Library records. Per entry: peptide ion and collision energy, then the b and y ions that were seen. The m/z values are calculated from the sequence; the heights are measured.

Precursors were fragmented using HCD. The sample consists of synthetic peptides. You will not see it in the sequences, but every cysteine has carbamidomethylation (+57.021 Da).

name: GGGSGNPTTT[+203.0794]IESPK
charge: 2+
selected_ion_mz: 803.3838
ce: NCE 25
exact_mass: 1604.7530
mz_values: [172.072,244.166,259.104,316.125,331.198,430.168,460.240,527.221,573.324,588.803,628.269,645.825,729.316,877.451,978.499,1079.547,1176.599,1290.642,1347.664]
intensity_values: [20,150,140,130,200,390,90,10,110,60,40,20,40,60,60,70,999,60,40]
ann: ["b3","y2","b4","b5","y3","b6","y4","b7","y5","y9^2","b8","y10^2","b9","y6","y7","y8","y9","y10","y11"]

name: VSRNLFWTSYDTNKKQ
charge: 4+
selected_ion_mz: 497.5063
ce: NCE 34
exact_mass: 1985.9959
mz_values: [147.076,187.108,275.171,285.672,309.682,343.209,367.196,403.266,448.727,452.245,457.252,492.243,517.309,542.767,570.336,614.316,618.357,629.983,635.807,717.404,733.384,896.447,903.484,983.479,1084.527]
intensity_values: [500,30,272,61,136,121,91,166,348,76,484,454,166,545,999,106,560,30,212,848,484,257,45,303,197]
ann: ["y1","b2","y2","b5^2","y5^2","b3","y6^2","y3","y7^2","b7^2","b4","y8^2","y4","y9^2","b5","b15^3","y5","y15^3","y10^2","b6","y6","y7","b7","y8","y9"]

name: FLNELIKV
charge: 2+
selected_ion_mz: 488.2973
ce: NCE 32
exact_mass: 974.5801
mz_values: [118.086,246.181,261.160,359.265,375.203,472.349,504.245,601.392,617.329,715.435,828.519]
intensity_values: [120,739,340,270,50,130,130,110,110,999,310]
ann: ["y1","y2","b2","y3","b3","y4","b4","y5","b5","y6","y7"]

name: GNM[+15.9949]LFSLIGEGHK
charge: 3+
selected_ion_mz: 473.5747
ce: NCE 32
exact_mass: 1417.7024
mz_values: [147.113,172.072,264.132,284.172,319.107,320.674,341.193,420.732,432.191,470.236,494.267,527.257,624.326,640.341,666.292,753.425,840.457,987.526]
intensity_values: [60,90,60,60,100,80,130,40,30,70,70,999,20,350,30,80,160,80]
ann: ["y1","b2","y5^2","y2","b3","y6^2","y3","y8^2","b4","y4","y9^2","y5","y11^2","y6","b6","y7","y8","y9"]

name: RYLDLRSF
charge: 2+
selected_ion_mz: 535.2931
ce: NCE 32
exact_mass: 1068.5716
mz_values: [166.086,253.118,320.172,409.238,522.303,548.283,637.330,750.414]
intensity_values: [230,154,77,154,922,999,154,307]
ann: ["y1","y2","b2","b6^2","y4","b4","y5","y6"]

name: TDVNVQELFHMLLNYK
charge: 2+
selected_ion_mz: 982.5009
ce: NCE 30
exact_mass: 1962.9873
mz_values: [147.113,217.082,310.176,316.150,424.219,430.193,529.262,537.303,592.291,650.387,657.320,714.353,718.374,767.908,781.428,786.363,824.929,874.464,899.447,918.487,931.977,1046.515,1065.555,1178.639,1183.574,1307.682,1314.615,1427.699,1435.740,1534.809,1540.783,1648.852,1654.826]
intensity_values: [250,719,529,509,589,999,599,440,20,330,80,20,60,140,400,220,250,160,150,559,40,20,430,300,120,340,120,140,420,130,70,60,50]
ann: ["y1","b2","y2","b3","y3","b4","b5","y4","b10^2","y5","b6","b12^2","y11^2","y12^2","y6","b7","y13^2","y14^2","b8","y7","y15^2","b9","y8","y9","b10","y10","b11","b12","y11","y12","b13","y13","b14"]

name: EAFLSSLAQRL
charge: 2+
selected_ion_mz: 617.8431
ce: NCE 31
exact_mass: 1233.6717
mz_values: [132.102,201.087,288.203,348.155,416.262,461.239,487.299,517.803,600.383,687.415,774.447,887.531,1034.599]
intensity_values: [40,290,70,320,100,40,280,10,130,370,999,330,110]
ann: ["y1","b2","y2","b3","y3","b4","y4","y9^2","y5","y6","y7","y8","y9"]

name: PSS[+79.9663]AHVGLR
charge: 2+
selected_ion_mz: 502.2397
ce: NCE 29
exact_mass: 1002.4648
mz_values: [175.119,185.092,291.180,345.224,352.090,560.186,581.352,652.389,819.387,829.360,906.419]
intensity_values: [709,330,230,999,190,170,879,470,180,80,140]
ann: ["y1","b2","y5^2","y3","b3","b5","y5","y6","y7","b8","y8"]

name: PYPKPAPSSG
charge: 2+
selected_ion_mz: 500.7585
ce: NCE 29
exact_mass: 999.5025
mz_values: [163.071,261.123,347.156,370.701,376.211,452.232,515.246,643.341,654.361,740.394,838.446,903.457]
intensity_values: [60,300,130,60,20,10,230,30,20,999,60,120]
ann: ["y2","b2","y4","y8^2","b7^2","y9^2","y6","y7","b6","y8","b8","y9"]

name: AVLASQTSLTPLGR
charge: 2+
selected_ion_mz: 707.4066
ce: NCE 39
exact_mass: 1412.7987
mz_values: [171.113,175.119,232.140,284.197,345.224,355.234,442.277,543.325,656.409,743.441,844.489,972.547,1059.579,1130.616,1243.700]
intensity_values: [909,250,150,669,50,100,999,420,280,599,749,260,709,460,160]
ann: ["b2","y1","y2","b3","y3","b4","y4","y5","y6","y7","y8","y9","y10","y11","y12"]

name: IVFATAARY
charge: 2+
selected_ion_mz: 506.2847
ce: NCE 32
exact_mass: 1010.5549
mz_values: [182.081,213.160,338.182,360.228,409.219,480.257,581.304,652.341,799.410,898.478]
intensity_values: [60,300,10,50,40,90,310,310,999,90]
ann: ["y1","b2","y2","b3","y3","y4","y5","y6","y7","y8"]

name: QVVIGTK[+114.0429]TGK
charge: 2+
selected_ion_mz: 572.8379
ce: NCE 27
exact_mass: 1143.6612
mz_values: [147.113,204.134,228.134,305.182,327.203,409.740,440.287,459.274,547.320,648.367,705.389,818.473,917.541,1016.610]
intensity_values: [30,50,300,70,200,170,30,60,70,120,999,619,709,40]
ann: ["y1","y2","b2","y3","b3","y7^2","b4","y8^2","y4","y5","y6","y7","y8","y9"]

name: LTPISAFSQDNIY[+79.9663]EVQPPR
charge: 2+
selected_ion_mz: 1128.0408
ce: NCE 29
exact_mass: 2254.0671
mz_values: [175.119,215.139,272.172,312.192,369.224,425.276,497.283,583.345,596.352,725.394,730.413,968.424,1020.975,1081.508,1195.551,1287.658,1310.578,1525.668,1672.737,1743.774,1830.806]
intensity_values: [70,20,60,50,999,30,190,20,70,110,30,210,300,60,140,30,180,270,180,30,120]
ann: ["y1","b2","y2","b3","y3","b4","y4","b6","y5","y6","b7","y7","y17^2","y8","y9","b12","y10","y12","y13","y14","y15"]